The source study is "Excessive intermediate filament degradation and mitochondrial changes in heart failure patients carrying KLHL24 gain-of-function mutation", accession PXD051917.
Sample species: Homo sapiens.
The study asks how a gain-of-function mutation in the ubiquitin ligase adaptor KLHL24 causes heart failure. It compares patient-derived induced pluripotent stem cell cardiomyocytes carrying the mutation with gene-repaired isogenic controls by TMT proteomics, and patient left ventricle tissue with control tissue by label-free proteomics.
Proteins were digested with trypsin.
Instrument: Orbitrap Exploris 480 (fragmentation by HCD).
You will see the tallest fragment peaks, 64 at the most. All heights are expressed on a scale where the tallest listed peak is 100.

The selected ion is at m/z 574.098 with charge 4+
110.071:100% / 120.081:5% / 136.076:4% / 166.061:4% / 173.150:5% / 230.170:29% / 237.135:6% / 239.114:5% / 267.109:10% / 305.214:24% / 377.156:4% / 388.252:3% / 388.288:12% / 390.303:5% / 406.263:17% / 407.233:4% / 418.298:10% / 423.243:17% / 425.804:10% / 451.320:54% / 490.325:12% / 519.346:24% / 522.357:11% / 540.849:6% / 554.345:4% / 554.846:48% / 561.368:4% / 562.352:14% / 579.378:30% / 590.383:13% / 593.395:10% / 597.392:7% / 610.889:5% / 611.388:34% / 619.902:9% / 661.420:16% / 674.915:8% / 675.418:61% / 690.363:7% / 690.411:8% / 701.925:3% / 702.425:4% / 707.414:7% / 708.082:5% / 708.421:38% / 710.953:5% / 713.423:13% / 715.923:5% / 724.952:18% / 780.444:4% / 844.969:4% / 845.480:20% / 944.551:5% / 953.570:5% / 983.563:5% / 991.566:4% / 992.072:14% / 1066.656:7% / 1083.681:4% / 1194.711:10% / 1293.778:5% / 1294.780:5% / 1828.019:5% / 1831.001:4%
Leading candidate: [TMTpro]-LK[TMTpro]EELQVHEQK[TMTpro] - very strong, 99%
Bonds covered: 10 of 10
Order not shown by the fragments: none
Ions assigned: imm. H (110.071), int(VH) (237.135), int(HE-28) (239.114), int(HE) (267.109), tag ion (305.214), a1 (390.303), b1 (418.298), y4^2 (423.243), b2^2 (425.804), y1 (451.320), b3^2 (490.325), b4^2 (554.846), y2-18 (561.368), y2-17 (562.352), y2 (579.378), b5^2 (611.388), b6^2 (675.418), y3-18 (690.411), y3 (708.421), b7^2 (724.952), y4 (845.480), y5 (944.551)